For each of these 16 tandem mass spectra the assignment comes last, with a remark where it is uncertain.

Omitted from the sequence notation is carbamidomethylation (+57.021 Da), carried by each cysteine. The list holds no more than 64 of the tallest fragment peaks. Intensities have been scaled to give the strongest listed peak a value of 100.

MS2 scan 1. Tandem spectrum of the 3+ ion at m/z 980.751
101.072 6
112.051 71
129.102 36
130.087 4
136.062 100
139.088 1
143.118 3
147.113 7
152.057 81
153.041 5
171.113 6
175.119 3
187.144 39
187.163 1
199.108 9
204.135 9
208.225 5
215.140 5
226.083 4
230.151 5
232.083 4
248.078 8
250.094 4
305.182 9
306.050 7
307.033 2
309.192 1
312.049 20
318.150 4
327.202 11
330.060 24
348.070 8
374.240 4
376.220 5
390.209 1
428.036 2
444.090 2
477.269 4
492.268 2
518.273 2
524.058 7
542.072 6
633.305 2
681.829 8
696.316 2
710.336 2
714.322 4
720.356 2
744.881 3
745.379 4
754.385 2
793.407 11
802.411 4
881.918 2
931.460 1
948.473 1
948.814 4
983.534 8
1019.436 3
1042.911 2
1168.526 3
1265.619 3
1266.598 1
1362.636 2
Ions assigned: 175.119: y1 +R; 390.209: y3 +QS; 518.273: y4 +Q; 1168.526: y11; 1265.619: y12 +P; 633.305: y12^2+; 1362.636: y13 +P; 681.829: y13^2+; 710.336: y14^2+ +G; 714.322: b8-98; 101.072: immonium Q
Putative IDs:
1. GSSRDAAS[Phospho]PNDQGPTGPPTGPNGSHQQSR	0.65
2. GSS[Phospho]RDAASPNDQGPTGPPTGPNGSHQQSR	0.05
3. GS[Phospho]SRDAASPNDQGPTGPPTGPNGSHQQSR	0.05
4. GSSRDAASPNDQGPT[Phospho]GPPTGPNGSHQQSR	0.05
The peaks do not settle the modification site.
Precursor neutral mass: 2939.231 Da

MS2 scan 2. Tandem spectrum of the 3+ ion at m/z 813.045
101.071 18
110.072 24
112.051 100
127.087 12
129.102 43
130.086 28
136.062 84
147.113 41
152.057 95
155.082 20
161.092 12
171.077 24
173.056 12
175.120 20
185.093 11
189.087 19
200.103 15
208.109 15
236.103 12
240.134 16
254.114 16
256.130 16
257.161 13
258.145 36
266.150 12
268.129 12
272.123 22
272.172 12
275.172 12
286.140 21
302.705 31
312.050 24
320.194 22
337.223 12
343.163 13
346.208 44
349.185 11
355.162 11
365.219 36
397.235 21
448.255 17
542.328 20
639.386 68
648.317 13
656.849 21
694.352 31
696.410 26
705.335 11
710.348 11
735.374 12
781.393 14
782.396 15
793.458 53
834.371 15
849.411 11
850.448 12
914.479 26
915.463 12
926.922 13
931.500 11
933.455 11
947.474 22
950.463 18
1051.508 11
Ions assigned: 147.113: y1 +K; 275.172: y2 +Q; 346.208: y3 +A; 542.328: y5 +PV; 639.386: y6 +P; 320.194: y6^2+; 696.410: y7 +G; 793.458: y8 +P; 397.235: y8^2+; 173.056: b2 +DG; 286.140: b3 +L; 343.163: b4 +G; 834.371: b8; 933.455: b9 +V; 129.102: y1-18; 130.086: y1-17; 257.161: y2-18; 950.463: y19-98^2+; 268.129: b3-18; 258.145: a3; 349.185: PGPP internal; 355.162: PEQ internal; 365.219: PPVA internal; 448.255: PGPPV internal; 705.335: PEQHVN internal; 101.071: immonium Q; 110.072: immonium H
Putative IDs:
1. DGLGPEQHVNGTGQSS[Phospho]PGPPVAQK	0.70
2. DGLGPEQHVNGTGQS[Phospho]SPGPPVAQK	0.20
3. DGLGPEQHVNGT[Phospho]GQSSPGPPVAQK	0.10
The peaks do not settle the modification site.
Precursor neutral mass: 2436.113 Da

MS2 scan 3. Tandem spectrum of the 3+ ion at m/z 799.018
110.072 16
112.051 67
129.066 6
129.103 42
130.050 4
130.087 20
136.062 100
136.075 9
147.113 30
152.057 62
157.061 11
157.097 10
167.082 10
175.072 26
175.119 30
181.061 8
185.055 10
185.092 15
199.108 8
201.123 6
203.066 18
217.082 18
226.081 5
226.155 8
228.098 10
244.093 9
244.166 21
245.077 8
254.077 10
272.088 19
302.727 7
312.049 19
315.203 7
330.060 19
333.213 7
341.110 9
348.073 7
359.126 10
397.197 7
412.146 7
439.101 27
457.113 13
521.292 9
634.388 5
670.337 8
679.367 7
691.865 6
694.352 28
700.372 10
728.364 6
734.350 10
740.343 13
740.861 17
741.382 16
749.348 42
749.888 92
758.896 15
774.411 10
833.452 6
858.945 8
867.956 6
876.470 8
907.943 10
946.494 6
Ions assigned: 147.113: y1 +K; 333.213: y3 +SV; 521.292: y5 +ST; 670.337: y12^2+; 203.066: b2 +DS; 129.103: y1-18; 130.087: y1-17; 315.203: y3-18; 185.055: b2-18; 272.088: b3-18; 175.072: a2
Putative IDs:
1. DSSSASS[Phospho]PTRPSES[Phospho]PKLSTSVK	0.25
2. DSSSAS[Phospho]S[Phospho]PTRPSESPKLSTSVK	0.10
3. DSSSAS[Phospho]SPTRPSES[Phospho]PKLSTSVK	0.05
4. DSS[Phospho]SASSPTRPSES[Phospho]PKLSTSVK	0.05
5. something unlisted	0.55
The peaks do not settle the modification site.
Precursor neutral mass: 2394.032 Da

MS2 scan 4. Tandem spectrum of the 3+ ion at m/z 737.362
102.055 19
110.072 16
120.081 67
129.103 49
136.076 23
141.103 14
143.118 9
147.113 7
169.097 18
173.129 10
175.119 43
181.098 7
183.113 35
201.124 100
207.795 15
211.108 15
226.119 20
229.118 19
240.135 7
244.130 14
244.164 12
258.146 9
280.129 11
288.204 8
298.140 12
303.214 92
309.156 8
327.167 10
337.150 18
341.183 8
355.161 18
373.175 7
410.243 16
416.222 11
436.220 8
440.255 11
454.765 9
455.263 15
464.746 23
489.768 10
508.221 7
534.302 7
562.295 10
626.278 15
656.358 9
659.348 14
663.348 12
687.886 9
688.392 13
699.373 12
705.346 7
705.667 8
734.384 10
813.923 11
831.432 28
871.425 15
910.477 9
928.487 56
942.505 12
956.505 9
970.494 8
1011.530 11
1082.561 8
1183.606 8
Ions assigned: 175.119: y1 +R; 303.214: y2 +K; 562.295: y5 +SGD; 663.348: y6 +T; 734.384: y7 +A; 831.432: y8 +P; 416.222: y8^2+; 928.487: y9 +P; 464.746: y9^2+; 705.346: y13^2+; 229.118: b2 +EV; 373.175: b4 +SG; 910.477: y9-18; 1011.530: y10-98; 1082.561: y11-98; 1183.606: y12-98; 656.358: y13-98^2+; 813.923: y16-98^2+; 942.505: y19-98^2+; 211.108: b2-18; 298.140: b3-18; 355.161: b4-18; 102.055: a1; 201.124: a2; 141.103: PA-28 internal; 169.097: PA internal; 240.135: SGI-18 internal; 244.130: DK internal; 258.146: SGI internal
Putative IDs:
1. EVSGISLDKTAT[Phospho]PPATSGDKR	0.95
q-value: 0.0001; Precursor neutral mass: 2209.064 Da; Stretches of unproven order: E1-V2, S3-G4, I5-D8, K9-T12, S17-D19

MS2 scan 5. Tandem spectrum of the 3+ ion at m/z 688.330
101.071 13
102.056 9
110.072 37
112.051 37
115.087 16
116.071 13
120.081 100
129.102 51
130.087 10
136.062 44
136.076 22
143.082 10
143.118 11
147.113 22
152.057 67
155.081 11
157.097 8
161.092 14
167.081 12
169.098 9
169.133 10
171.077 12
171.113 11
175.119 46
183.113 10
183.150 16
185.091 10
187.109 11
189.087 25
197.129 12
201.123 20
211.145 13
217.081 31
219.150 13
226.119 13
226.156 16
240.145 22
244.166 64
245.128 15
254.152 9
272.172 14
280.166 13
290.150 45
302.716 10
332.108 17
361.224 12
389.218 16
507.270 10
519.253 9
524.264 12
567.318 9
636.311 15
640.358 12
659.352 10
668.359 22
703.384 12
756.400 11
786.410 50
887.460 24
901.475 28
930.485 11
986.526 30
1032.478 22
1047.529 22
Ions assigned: 175.119: y1 +R; 901.475: y8; 668.359: y12^2+; 189.087: b2 +TS; 786.410: y7-18; 659.352: y12-18^2+; 171.077: b2-18; 161.092: a2; 110.072: immonium H
Putative IDs:
1. TSSTAS[Phospho]IPLSHPTPDTSKR	0.35
2. TSS[Phospho]TASIPLSHPTPDTSKR	0.20
3. TSST[Phospho]ASIPLSHPTPDTSKR	0.15
4. TSSTASIPLS[Phospho]HPTPDTSKR	0.10
5. something unlisted	0.20
The peaks do not settle the modification site.
Precursor neutral mass: 2061.968 Da

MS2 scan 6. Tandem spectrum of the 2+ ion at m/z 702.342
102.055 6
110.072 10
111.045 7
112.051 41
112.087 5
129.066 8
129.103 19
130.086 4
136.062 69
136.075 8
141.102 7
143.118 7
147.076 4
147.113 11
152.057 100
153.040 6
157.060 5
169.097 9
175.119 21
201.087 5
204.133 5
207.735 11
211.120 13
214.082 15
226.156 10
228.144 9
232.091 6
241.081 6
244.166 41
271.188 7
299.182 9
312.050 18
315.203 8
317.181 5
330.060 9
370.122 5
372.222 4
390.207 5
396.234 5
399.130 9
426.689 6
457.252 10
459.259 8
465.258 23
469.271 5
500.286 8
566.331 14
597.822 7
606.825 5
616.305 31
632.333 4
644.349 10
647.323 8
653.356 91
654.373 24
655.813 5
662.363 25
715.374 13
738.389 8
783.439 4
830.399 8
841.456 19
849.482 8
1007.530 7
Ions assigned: 175.119: y1 +R; 457.252: y4 +PNA; 841.456: y8; 228.144: b2 +AR; 299.182: b3 +A; 396.234: b4 +P; 1007.530: y10-98; 211.120: b2-17; 465.258: b5-98; 271.188: a3; 653.356: precursor-98^2+; 112.087: immonium R-17
Putative IDs:
1. ARAPS[Phospho]PSLSPNAR	0.98
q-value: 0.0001; Precursor neutral mass: 1402.669 Da; Stretches of unproven order: A1-R2, P6-S9, P10-A12

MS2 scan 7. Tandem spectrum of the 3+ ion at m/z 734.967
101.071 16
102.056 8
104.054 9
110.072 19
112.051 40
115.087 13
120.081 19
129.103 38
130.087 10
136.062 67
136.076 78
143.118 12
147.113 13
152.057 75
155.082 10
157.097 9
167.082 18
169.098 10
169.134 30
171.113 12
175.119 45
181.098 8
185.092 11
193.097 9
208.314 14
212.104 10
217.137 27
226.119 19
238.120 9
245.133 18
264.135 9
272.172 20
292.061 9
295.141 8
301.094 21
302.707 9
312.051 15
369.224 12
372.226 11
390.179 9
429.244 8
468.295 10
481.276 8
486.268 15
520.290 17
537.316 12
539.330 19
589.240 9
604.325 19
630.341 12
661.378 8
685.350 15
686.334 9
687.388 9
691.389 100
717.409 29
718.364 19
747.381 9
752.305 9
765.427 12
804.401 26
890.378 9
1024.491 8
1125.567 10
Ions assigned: 147.113: y1 +K; 372.226: y3 +PQ; 429.244: y4 +G; 486.268: y5 +G; 747.381: y8 +GGF; 804.401: y9 +G; 1024.491: y11 +GY; 129.103: y1-18; 130.087: y1-17; 589.240: b8-98; 752.305: b9-98; 101.071: immonium Q; 120.081: immonium F; 136.076: immonium Y
Putative IDs:
1. GGAS[Phospho]YGGGYQNSGYGGGFGGPQK	0.60
2. GGASYGGGYQNS[Phospho]GYGGGFGGPQK	0.25
3. something unlisted	0.15
The peaks do not settle the modification site.
Precursor neutral mass: 2201.879 Da

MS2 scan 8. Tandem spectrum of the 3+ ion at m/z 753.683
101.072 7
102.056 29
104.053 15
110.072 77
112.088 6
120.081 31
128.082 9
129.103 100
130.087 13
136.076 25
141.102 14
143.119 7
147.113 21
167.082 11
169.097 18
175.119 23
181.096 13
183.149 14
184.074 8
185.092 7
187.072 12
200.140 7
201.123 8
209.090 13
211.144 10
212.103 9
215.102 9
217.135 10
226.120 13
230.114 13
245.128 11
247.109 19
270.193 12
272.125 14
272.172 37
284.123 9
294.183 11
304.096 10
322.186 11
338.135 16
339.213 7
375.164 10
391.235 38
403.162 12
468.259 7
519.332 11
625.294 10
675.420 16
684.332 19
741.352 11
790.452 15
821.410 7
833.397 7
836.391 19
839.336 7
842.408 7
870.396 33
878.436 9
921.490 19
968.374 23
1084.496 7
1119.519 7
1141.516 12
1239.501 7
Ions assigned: 147.113: y1 +K; 294.183: y2 +F; 391.235: y3 +P; 519.332: y4 +K; 675.420: y6 +GV; 790.452: y7 +D; 921.490: y8 +M; 270.193: b2 +RI; 839.336: b7; 968.374: b8 +E; 1239.501: b11 +VDG; 129.103: y1-18; 130.087: y1-17; 339.213: b3-98; 468.259: b4-98; 684.332: b6-98; 741.352: b7-98; 870.396: b8-98; 1084.496: b10-98; 1141.516: b11-98; 272.125: VDG internal; 304.096: MDG internal; 102.056: immonium E; 104.053: immonium M; 112.088: immonium R-17; 120.081: immonium F
Putative IDs:
1. RIS[Phospho]ETDGEVDGVMDGVKPFK	0.85
2. RISET[Phospho]DGEVDGVMDGVKPFK	0.10
The peaks do not settle the modification site.
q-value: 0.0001; Precursor neutral mass: 2258.027 Da; Stretches of unproven order: R1-I2, S3-G7, V9-G11, G15-V16

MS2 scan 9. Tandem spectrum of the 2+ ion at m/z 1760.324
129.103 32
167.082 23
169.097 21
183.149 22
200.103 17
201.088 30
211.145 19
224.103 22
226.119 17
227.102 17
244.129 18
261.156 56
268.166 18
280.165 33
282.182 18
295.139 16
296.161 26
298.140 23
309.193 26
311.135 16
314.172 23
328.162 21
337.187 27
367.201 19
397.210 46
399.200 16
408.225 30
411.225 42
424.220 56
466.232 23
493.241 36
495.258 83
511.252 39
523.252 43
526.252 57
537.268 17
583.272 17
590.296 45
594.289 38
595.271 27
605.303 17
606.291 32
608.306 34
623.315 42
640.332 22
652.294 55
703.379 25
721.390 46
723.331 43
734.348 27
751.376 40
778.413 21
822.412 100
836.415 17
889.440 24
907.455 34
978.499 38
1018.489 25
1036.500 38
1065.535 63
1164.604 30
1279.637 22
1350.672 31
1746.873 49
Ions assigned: 261.156: y2 +NK; 424.220: y3 +Y; 495.258: y4 +A; 623.315: y5 +Q; 751.376: y6 +Q; 822.412: y7 +A; 978.499: y9 +GV; 1065.535: y10 +S; 1164.604: y11 +V; 1279.637: y12 +D; 1350.672: y13 +A; 1746.873: y17; 201.088: b2 +EA; 314.172: b3 +I; 129.103: y1-18; 244.129: y2-17; 606.291: y5-17; 734.348: y6-17; 296.161: b3-18; 367.201: b4-18; 511.252: b6-98; 608.306: b7-98; 721.390: b8-98; 778.413: b9-98; 907.455: b10-98; 1036.500: b11-98; 169.097: PA internal; 183.149: PL-28 internal; 200.103: AQ internal; 211.145: PL internal; 227.102: EP internal; 268.166: PLG internal; 282.182: PAI internal; 298.140: EPA internal; 328.162: AQQ internal; 397.210: PLGE internal; 399.200: AQQA internal; 411.225: EPAI internal; 526.252: PLGEE internal; 583.272: PEAVAD internal
Putative IDs:
1. EAIAGS[Phospho]PLGEEPAIESAAPEAVADVSGVAQQAYNK	0.98
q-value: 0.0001; Precursor neutral mass: 3518.633 Da; Stretches of unproven order: E1-A2, A4-A18, P19-V22, G27-V28, N34-K35

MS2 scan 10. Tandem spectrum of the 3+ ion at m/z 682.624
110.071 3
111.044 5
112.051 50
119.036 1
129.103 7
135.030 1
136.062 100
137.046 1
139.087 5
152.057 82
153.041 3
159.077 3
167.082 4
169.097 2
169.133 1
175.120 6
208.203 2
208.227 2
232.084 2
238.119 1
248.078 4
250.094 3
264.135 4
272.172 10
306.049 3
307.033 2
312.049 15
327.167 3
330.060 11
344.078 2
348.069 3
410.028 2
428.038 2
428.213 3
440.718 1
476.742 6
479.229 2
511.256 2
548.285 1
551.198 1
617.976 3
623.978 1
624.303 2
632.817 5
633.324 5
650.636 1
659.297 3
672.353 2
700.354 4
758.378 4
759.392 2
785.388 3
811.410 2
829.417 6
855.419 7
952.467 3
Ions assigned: 175.120: y1 +R; 272.172: y2 +P; 659.297: y5 +EEE; 758.378: y6 +V; 855.419: y7 +P; 428.213: y7^2+; 952.467: y8 +P; 476.742: y8^2+; 511.256: y9-98^2+; 829.417: b8-98
Putative IDs:
1. S[Phospho]TSREGTKS[Phospho]PPVEEEPR	0.55
2. STS[Phospho]REGTKS[Phospho]PPVEEEPR	0.15
3. ST[Phospho]SREGTKS[Phospho]PPVEEEPR	0.10
4. STSREGT[Phospho]KS[Phospho]PPVEEEPR	0.10
The peaks do not settle the modification site.
Precursor neutral mass: 2044.850 Da

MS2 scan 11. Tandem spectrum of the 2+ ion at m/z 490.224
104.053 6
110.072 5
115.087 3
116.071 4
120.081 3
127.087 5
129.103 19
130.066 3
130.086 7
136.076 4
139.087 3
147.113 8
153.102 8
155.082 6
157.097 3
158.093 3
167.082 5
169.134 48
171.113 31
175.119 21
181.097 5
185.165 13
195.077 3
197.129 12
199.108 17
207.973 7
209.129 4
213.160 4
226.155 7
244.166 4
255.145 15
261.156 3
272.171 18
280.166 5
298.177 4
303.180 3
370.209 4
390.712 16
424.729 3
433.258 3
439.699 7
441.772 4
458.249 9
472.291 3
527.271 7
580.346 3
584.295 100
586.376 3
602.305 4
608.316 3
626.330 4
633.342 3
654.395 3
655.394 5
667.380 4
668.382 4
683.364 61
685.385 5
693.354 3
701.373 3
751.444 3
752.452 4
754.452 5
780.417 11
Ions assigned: 175.119: y1 +R; 272.171: y2 +P; 458.249: y3 +W; 439.699: y7^2+; 199.108: b2 +TP; 298.177: b3 +V; 158.093: y1-17; 255.145: y2-17; 527.271: y4-98; 584.295: y5-98; 683.364: y6-98; 780.417: y7-98; 390.712: y7-98^2+; 181.097: b2-18; 280.166: b3-18; 171.113: a2; 129.103: VG-28 internal; 157.097: VG internal; 169.134: PV-28 internal; 197.129: PV internal
Putative IDs:
1. TPVGS[Phospho]WPR	0.99
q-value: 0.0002; Precursor neutral mass: 978.433 Da; Stretches of unproven order: G4-S5

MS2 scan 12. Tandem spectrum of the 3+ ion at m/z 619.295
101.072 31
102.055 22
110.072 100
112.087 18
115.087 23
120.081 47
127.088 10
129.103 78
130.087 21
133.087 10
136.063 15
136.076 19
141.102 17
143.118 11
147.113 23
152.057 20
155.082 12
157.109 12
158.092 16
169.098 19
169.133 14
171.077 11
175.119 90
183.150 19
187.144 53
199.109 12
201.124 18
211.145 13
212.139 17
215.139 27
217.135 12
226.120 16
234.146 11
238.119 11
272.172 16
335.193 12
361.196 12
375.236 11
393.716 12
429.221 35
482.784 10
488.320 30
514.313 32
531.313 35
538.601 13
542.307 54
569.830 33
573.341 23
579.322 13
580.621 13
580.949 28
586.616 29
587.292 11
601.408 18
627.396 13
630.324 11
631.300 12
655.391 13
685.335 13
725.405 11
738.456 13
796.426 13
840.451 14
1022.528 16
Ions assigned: none made
Putative IDs: no reliable match
Precursor neutral mass: 1854.863 Da

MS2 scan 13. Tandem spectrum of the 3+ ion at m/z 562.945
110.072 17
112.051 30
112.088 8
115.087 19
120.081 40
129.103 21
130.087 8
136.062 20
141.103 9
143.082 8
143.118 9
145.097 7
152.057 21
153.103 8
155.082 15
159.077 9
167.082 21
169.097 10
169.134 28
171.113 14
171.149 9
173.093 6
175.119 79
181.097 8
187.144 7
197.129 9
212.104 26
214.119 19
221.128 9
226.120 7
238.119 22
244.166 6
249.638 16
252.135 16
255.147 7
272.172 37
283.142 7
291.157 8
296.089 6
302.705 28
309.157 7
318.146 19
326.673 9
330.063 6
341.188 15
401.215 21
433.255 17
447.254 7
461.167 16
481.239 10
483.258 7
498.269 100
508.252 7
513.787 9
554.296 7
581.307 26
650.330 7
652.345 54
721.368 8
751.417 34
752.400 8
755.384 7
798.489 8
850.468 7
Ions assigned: 175.119: y1 +R; 401.215: y3 +PE; 498.269: y4 +P; 249.638: y4^2+; 212.104: b3 +GGP; 283.142: b4 +A; 481.239: y4-17; 581.307: y5-98; 291.157: y5-98^2+; 652.345: y6-98; 326.673: y6-98^2+; 751.417: y7-98; 508.252: b7-18; 650.330: b9-18; 721.368: b10-18; 255.147: a4; 214.119: AAA internal; 226.120: GPA internal; 483.258: PATAAA internal; 112.088: immonium R-17
Putative IDs:
1. GGPATAAAAAVVAT[Phospho]PPER	0.98
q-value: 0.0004; Precursor neutral mass: 1685.813 Da; Stretches of unproven order: G1-P3, T5-T14, P16-E17

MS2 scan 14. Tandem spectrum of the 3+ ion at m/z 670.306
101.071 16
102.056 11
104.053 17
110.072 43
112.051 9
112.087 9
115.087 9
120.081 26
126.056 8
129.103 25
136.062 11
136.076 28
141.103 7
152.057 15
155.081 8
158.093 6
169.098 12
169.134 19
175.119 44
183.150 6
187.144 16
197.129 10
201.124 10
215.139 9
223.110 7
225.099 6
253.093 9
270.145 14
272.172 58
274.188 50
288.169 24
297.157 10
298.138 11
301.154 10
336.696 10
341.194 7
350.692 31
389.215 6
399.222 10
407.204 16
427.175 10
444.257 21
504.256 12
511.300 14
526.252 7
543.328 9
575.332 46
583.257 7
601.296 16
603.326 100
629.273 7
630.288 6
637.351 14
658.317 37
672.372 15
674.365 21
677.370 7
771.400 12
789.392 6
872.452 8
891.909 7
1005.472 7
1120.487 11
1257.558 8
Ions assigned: 175.119: y1 +R; 274.188: y2 +V; 389.215: y3 +D; 601.296: y5 +PD; 301.154: y5^2+; 658.317: y6 +G; 771.400: y7 +L; 872.452: y8 +T; 158.093: y1-17; 298.138: b3-98; 526.252: b5-98; 399.222: IEVG internal; 102.056: immonium E; 104.053: immonium M; 112.087: immonium R-17
Putative IDs:
1. DS[Phospho]IEVGPVEMTLGPDDVR	0.85
2. something unlisted	0.15
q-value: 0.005; Precursor neutral mass: 2007.896 Da; Stretches of unproven order: D1-M10, P14-D15

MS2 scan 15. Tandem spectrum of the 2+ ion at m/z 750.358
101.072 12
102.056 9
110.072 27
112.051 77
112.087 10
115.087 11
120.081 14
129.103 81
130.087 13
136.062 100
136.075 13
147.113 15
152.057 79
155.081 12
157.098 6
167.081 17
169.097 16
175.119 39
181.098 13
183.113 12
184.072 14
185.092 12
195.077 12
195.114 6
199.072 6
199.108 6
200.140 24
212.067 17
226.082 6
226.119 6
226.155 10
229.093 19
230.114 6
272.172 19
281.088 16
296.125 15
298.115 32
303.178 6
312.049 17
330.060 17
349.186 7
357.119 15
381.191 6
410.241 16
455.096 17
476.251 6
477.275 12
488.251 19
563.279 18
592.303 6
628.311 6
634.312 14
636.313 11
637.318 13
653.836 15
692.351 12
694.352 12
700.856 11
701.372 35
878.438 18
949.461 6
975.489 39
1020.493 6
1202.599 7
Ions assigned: 147.113: y1 +K; 477.275: y4 +SSR; 592.303: y5 +D; 949.461: y8 +ELD; 1020.493: y9 +A; 200.140: b2 +KA; 129.103: y1-18; 130.087: y1-17; 1202.599: y11-98; 637.318: y12-98^2+; 183.113: b2-17; 628.311: b12-98^2+; 701.372: precursor-98^2+; 102.056: immonium E; 112.087: immonium R-17
Putative IDs:
1. KAS[Phospho]LAELDDSSRK	0.90
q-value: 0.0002; Precursor neutral mass: 1498.701 Da; Stretches of unproven order: K1-A2, S3-L4, E6-D8, S10-R12

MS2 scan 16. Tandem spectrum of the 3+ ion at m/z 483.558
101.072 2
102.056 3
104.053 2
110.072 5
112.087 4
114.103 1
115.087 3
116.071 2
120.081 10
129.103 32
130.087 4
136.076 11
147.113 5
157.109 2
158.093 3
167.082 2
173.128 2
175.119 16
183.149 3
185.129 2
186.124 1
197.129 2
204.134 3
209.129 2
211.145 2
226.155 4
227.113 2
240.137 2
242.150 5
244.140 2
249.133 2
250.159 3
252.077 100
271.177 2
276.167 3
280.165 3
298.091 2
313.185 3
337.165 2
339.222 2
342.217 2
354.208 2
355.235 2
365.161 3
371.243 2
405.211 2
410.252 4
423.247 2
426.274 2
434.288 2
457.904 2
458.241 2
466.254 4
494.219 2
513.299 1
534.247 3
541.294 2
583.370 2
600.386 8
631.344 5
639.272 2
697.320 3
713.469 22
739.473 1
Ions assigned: 175.119: y1 +R; 276.167: y2 +T; 405.211: y3 +E; 534.247: y4 +E; 697.320: y5 +Y; 639.272: b5; 157.109: y1-18; 158.093: y1-17; 410.252: b4-98; 541.294: b5-98; 102.056: immonium E; 104.053: immonium M; 112.087: immonium R-17; 136.076: immonium Y
Putative IDs:
1. RIS[Phospho]AMIYEETR	0.90
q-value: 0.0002; Precursor neutral mass: 1447.652 Da; Stretches of unproven order: R1-M5

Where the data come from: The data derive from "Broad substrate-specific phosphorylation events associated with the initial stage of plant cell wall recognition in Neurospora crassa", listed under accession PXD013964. Sample: Neurospora crassa. Protein cleavage by trypsin. Measured on Q Exactive.